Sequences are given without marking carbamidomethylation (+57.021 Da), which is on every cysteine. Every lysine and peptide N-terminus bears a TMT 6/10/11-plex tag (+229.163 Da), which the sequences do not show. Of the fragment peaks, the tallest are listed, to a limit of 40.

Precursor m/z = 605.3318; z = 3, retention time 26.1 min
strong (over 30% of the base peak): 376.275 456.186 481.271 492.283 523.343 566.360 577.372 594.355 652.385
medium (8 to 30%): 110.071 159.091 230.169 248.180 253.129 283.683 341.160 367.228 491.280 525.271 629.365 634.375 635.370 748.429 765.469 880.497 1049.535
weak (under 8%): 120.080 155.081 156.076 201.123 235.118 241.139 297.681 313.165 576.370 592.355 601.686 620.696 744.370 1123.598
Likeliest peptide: HNIPGWDIEFK - 0.90
Calculated mass: 1812.9928 Da; Matched intensity: 76%; Cleavages seen: 10 of 10; Protein match: Large ribosomal subunit protein mL38 (CTHT_0028920, G0S7V2); Location: 446-456; Protein's organism: Chaetomium thermophilum
Peaks accounted for: 110.071 (imm H); 120.080 (imm F); 155.081 (int PG); 159.091 (imm W); 230.169 (whole tag); 241.139 (b2++); 297.681 (b3++); 341.160 (int PGW); 367.228 (b1); 376.275 (y1); 456.186 (int PGWD); 481.271 (b2); 523.343 (y2); 525.271 (b7++); 566.360 (a3); 594.355 (b3); 634.375 (y3-H2O); 652.385 (y3); 748.429 (b5); 765.469 (y4); 880.497 (y5); 1049.535 (b7); 1123.598 (y7)

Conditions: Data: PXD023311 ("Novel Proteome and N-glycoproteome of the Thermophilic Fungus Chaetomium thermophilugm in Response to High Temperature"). The sample comes from Thermochaetoides thermophila. Sample details: strain: CGMCC 3.17990; material: mycelium; medium: CCM medium; time: 3 days growth; temperature: 30, 50 and 55 °C mixed in one TMT set; fraction: 7. Peptides were generated by digestion with trypsin. Spectra were acquired by HCD fragmentation; the instrument was Q Exactive Plus.